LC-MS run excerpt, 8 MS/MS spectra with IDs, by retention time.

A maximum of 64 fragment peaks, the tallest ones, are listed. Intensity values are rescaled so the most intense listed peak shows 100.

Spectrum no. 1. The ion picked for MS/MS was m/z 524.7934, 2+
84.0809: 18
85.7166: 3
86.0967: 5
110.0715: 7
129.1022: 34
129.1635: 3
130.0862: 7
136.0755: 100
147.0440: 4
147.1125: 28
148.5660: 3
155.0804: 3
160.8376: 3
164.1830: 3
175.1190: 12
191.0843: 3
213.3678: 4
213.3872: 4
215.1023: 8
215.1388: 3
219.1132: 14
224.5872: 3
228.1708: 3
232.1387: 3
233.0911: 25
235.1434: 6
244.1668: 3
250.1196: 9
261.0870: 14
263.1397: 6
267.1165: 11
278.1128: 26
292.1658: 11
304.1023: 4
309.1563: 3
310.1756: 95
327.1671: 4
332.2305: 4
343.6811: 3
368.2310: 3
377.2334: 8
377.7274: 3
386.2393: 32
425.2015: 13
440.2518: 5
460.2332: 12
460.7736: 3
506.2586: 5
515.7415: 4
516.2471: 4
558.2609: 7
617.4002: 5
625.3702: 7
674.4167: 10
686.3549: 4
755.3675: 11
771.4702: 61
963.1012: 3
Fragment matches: 147.1125 (y1), 332.2305 (y3), 617.4002 (y6), 674.4167 (y7), 771.4702 (y8), 386.2393 (y8(2+)), 278.1128 (b2), 129.1022 (y1-H2O), 130.0862 (y1-NH3), 377.2334 (y8-H2O(2+)), 377.7274 (y8-NH3(2+)), 261.0870 (b2-NH3), 250.1196 (a2), 155.0804 (internal PG), 327.1671 (internal PGTA), 440.2518 (internal PGTAL), 84.0809 (immonium K-NH3), 86.0967 (immonium L/I), 136.0755 (immonium Y)
Peptide candidates: {"YNPGTALGKK": "almost certain"}
Precursor mass error: +0.9 ppm
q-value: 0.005
Order not shown by the fragments: Y1-N2, T5-L7, G8-K9

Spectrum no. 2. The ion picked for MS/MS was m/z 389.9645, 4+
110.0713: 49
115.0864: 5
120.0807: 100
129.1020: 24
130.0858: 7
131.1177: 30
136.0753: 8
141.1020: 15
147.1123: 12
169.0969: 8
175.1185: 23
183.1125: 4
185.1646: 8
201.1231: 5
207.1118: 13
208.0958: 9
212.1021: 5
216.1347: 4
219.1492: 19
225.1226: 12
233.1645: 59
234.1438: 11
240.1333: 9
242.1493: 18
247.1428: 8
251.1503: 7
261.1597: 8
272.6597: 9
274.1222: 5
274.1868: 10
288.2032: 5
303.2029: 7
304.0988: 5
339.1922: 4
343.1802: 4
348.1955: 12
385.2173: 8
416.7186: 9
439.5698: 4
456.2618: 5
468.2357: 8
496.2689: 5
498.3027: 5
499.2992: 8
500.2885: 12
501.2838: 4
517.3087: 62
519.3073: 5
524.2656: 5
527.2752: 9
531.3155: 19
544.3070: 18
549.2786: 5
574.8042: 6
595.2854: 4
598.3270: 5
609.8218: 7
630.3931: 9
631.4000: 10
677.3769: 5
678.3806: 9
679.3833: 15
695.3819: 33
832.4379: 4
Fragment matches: 147.1123 (y1), 234.1438 (y2), 598.3270 (y5), 695.3819 (y6), 348.1955 (y6(2+)), 832.4379 (y7), 416.7186 (y7(2+)), 609.8218 (y11(2+)), 242.1493 (b2), 129.1020 (y1-H2O), 130.0858 (y1-NH3), 216.1347 (y2-H2O), 677.3769 (y6-H2O), 339.1922 (y6-H2O(2+)), 225.1226 (b2-NH3), 595.2854 (b6-NH3), 240.1333 (internal PAA), 274.1222 (internal AAM), 549.2786 (internal PNIHS), 110.0713 (immonium H)
Peptide candidates: {"LQPAAMLHPNIHSK": "almost certain"}
Precursor mass error: -0.3 ppm
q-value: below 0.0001
Order not shown by the fragments: L1-Q2, A4-L7, N10-H12

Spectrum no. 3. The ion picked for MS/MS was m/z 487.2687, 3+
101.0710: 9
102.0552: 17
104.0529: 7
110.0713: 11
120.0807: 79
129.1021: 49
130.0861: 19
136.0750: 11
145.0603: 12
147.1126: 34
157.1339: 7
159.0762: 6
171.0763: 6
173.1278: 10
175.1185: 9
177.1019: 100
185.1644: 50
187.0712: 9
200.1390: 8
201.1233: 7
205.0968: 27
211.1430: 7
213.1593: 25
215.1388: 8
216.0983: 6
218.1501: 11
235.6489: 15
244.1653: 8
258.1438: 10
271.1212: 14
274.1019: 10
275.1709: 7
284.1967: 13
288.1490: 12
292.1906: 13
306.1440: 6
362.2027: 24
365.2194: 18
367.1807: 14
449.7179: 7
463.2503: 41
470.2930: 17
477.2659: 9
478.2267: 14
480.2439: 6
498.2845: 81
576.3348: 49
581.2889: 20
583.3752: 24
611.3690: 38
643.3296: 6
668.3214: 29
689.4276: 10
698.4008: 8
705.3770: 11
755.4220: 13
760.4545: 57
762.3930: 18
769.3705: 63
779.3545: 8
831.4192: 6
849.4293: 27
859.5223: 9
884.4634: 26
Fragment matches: 147.1126 (y1), 275.1709 (y2), 362.2027 (y3), 463.2503 (y4), 576.3348 (y5), 705.3770 (y6), 762.3930 (y7), 849.4293 (y8), 288.1490 (b2), 498.2845 (b4), 611.3690 (b5), 698.4008 (b6), 755.4220 (b7), 884.4634 (b8), 129.1021 (y1-H2O), 130.0861 (y1-NH3), 258.1438 (y2-NH3), 831.4192 (y8-H2O), 271.1212 (b2-NH3), 470.2930 (a4), 583.3752 (a5), 274.1019 (internal SGE), 101.0710 (immonium Q), 102.0552 (immonium E), 104.0529 (immonium M)
Peptide candidates: {"MRPLISGELTSQK": "almost certain"}
Precursor mass error: -1.5 ppm
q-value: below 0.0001
Order not shown by the fragments: M1-R2, P3-L4
Probably mixed in: GFTSTDFAK, 2+, precursor 487.23. Ions: 205.0968 (b2), 218.1501 (y2), 306.1440 (b3), 365.2194 (y3), 480.2439 (y4), 581.2889 (y5), 668.3214 (y6), 769.3705 (y7)

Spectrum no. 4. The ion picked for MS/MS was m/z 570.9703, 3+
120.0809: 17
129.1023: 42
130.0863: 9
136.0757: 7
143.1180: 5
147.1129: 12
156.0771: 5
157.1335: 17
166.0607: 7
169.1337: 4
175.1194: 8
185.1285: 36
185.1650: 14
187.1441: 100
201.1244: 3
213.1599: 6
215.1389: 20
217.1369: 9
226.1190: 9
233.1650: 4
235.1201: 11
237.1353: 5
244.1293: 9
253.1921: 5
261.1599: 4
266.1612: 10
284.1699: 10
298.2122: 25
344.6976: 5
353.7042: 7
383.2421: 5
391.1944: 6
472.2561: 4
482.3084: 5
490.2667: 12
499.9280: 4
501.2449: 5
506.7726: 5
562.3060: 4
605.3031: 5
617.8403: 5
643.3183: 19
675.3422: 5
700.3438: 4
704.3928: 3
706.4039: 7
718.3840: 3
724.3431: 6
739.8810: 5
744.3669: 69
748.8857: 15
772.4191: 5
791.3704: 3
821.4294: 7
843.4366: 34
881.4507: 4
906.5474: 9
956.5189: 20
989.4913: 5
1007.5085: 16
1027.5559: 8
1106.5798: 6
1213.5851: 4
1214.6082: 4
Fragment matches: 147.1129 (y1), 284.1699 (y2), 383.2421 (y3), 482.3084 (y4), 706.4039 (y6), 353.7042 (y6(2+)), 821.4294 (y7), 1007.5085 (y8), 1106.5798 (y9), 617.8403 (y10(2+)), 748.8857 (y12(2+)), 215.1389 (b2), 704.3928 (b6), 129.1023 (y1-H2O), 130.0863 (y1-NH3), 266.1612 (y2-H2O), 344.6976 (y6-H2O(2+)), 989.4913 (y8-H2O), 739.8810 (y12-H2O(2+)), 187.1441 (a2), 490.2667 (internal FDKV), 120.0809 (immonium F)
Peptide candidates: {"TLFDKVWDSHVVHK": "almost certain"}
Precursor mass error: +0.1 ppm
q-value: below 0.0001
Order not shown by the fragments: T1-L2, F3-D4, S9-H10

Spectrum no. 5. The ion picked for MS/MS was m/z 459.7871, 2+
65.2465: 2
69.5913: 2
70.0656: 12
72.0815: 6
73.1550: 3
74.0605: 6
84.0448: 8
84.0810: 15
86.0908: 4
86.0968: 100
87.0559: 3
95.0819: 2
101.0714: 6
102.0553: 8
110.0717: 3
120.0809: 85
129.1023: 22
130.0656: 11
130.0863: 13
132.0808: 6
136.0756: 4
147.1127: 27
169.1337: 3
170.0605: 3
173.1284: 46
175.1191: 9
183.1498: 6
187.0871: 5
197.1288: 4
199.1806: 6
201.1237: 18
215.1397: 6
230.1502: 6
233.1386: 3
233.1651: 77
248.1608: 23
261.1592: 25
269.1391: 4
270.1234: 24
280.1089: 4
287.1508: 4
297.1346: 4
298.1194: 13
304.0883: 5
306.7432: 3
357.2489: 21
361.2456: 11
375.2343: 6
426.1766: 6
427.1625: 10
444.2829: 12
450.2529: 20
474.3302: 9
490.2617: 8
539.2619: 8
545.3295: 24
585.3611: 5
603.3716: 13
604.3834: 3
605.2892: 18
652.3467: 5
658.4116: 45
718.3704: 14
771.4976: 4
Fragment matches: 147.1127 (y1), 357.2489 (y3), 444.2829 (y4), 545.3295 (y5), 658.4116 (y6), 771.4976 (y7), 261.1592 (b2), 129.1023 (y1-H2O), 130.0863 (y1-NH3), 233.1651 (a2), 197.1288 (internal IT-H2O), 215.1397 (internal IT), 70.0656 (immonium P), 74.0605 (immonium T), 84.0810 (immonium K-NH3), 86.0968 (immonium L/I), 120.0809 (immonium F)
Peptide candidates: {"FLITSPIK": "almost certain"}
Precursor mass error: +1.1 ppm
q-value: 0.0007
Source protein: Membrane fusion protein, multidrug efflux system (SAMN05192540_0977, A0A1H4KM39)
Protein positions: 33-40
Order not shown by the fragments: P6-I7

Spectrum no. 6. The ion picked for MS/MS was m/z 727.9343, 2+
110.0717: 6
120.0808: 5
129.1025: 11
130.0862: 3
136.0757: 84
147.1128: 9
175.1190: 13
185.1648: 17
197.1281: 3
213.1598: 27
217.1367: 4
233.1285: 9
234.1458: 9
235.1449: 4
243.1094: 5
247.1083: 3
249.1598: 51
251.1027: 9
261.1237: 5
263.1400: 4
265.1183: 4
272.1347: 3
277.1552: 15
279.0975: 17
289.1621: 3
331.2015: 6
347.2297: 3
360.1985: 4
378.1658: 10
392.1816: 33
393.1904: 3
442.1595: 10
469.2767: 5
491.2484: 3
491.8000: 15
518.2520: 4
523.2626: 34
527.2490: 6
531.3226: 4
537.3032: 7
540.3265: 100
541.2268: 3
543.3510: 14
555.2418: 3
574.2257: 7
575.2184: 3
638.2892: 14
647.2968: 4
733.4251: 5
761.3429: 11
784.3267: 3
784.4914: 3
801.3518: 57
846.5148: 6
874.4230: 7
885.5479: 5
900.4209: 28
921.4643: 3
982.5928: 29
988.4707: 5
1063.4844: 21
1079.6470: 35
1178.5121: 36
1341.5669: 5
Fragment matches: 147.1128 (y1), 234.1458 (y2), 347.2297 (y3), 543.3510 (y5), 784.4914 (y7), 885.5479 (y8), 982.5928 (y9), 491.8000 (y9(2+)), 1079.6470 (y10), 540.3265 (y10(2+)), 213.1598 (b2), 129.1025 (y1-H2O), 130.0862 (y1-NH3), 531.3226 (y10-H2O(2+)), 185.1648 (a2), 197.1281 (internal PV), 233.1285 (internal YP-CO), 261.1237 (internal YP), 537.3032 (internal PPTIQ), 136.0757 (immonium Y)
Peptide candidates: {"VLYPPTIQPVLSK": "almost certain"}
Precursor mass error: -0.3 ppm
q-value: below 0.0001
Order not shown by the fragments: V1-L2, I7-Q8, P9-V10
Probably mixed in: LYDYVYDYANR, 2+, precursor 727.83. Ions: 175.1190 (y1), 277.1552 (b2), 289.1621 (y2), 360.1985 (y3), 392.1816 (b3), 523.2626 (y4), 555.2418 (b4), 638.2892 (y5), 801.3518 (y6), 900.4209 (y7), 1063.4844 (y8), 1178.5121 (y9), 1341.5669 (y10)

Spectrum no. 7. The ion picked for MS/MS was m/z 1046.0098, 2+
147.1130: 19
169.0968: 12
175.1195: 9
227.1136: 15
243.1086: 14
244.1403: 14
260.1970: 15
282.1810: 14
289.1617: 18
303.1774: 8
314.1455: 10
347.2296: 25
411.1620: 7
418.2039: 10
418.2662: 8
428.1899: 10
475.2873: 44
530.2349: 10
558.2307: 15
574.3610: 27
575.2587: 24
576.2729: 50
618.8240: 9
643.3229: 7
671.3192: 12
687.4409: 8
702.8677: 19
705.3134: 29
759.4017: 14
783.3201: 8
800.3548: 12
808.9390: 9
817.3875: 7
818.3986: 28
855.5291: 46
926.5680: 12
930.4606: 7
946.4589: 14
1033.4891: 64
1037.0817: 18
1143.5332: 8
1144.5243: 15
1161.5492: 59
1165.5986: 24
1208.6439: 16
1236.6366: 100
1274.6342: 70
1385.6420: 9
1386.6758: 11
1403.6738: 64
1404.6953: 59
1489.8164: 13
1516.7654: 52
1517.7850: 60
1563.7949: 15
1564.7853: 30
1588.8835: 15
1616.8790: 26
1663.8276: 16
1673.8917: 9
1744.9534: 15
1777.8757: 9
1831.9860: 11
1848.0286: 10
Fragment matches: 175.1195 (y1), 289.1617 (y2), 418.2039 (y3), 576.2729 (y5), 705.3134 (y6), 818.3986 (y7), 946.4589 (y8), 1033.4891 (y9), 1161.5492 (y10), 1274.6342 (y11), 1403.6738 (y12), 1516.7654 (y13), 1663.8276 (y14), 1777.8757 (y15), 314.1455 (b3), 428.1899 (b4), 575.2587 (b5), 817.3875 (b7), 930.4606 (b8), 1143.5332 (y10-H2O), 1144.5243 (y10-NH3), 411.1620 (b4-NH3), 558.2307 (b5-NH3), 671.3192 (b6-NH3), 800.3548 (b7-NH3), 243.1086 (internal NQ)
Peptide candidates: {"ANQNFLELQSQLEGTENR": "almost certain"}
Precursor mass error: +1.0 ppm
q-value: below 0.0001
Order not shown by the fragments: A1-Q3, G14-T15

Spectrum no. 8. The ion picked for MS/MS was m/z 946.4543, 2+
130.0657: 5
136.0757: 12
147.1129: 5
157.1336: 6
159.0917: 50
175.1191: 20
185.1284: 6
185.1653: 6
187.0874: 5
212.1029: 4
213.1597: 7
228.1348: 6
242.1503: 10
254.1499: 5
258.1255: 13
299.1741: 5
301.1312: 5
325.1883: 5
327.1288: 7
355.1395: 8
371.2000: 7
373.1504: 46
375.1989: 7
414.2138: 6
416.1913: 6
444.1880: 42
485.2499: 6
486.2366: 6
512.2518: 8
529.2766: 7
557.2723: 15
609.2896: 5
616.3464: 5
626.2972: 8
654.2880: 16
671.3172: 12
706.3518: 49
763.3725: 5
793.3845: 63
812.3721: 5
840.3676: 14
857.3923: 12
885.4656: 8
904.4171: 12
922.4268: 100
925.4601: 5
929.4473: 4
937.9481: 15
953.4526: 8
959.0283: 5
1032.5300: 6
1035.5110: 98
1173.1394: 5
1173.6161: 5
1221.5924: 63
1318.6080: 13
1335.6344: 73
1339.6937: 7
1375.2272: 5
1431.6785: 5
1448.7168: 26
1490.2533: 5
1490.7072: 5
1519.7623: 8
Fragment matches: 175.1191 (y1), 375.1989 (y3), 706.3518 (y6), 793.3845 (y7), 922.4268 (y8), 1035.5110 (y9), 1221.5924 (y10), 1335.6344 (y11), 1448.7168 (y12), 1519.7623 (y13), 373.1504 (b3), 444.1880 (b4), 557.2723 (b5), 671.3172 (b6), 857.3923 (b7), 904.4171 (y8-H2O), 1318.6080 (y11-NH3), 1431.6785 (y12-NH3), 355.1395 (b3-H2O), 654.2880 (b6-NH3), 840.3676 (b7-NH3), 953.4526 (b8-NH3), 416.1913 (a4), 529.2766 (a5), 937.9481 (precursor-NH3(2+)), 157.1336 (internal AL-CO), 185.1284 (internal AL), 228.1348 (internal LN), 258.1255 (internal WA), 299.1741 (internal ALN), 301.1312 (internal NW), 414.2138 (internal LNW), 485.2499 (internal WALN), 486.2366 (internal DWAL), 159.0917 (immonium W)
Peptide candidates: {"ADWALNWIESPSFAER": "almost certain"}
Precursor mass error: +2.1 ppm
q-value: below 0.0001
Source protein: ribonucleoside-diphosphate reductase (SAMN05192540_1339, A0A1H4LKT8)
Protein positions: 144-159
Order not shown by the fragments: A1-W3, P11-F13, A14-E15

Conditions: Organism: Maribacter sp. MAR_2009_72. Conditions of this sample: strain: MAR_2009_72 (DSM 29384); material: cells; medium: HaHa_100V with 0.3 g/L casamino acids; treatment: galactose; dose: 2 g/L; time: harvest at OD600 0.25. Proteolysis was carried out with trypsin. Fragment spectra were generated by HCD and measured on Q Exactive HF.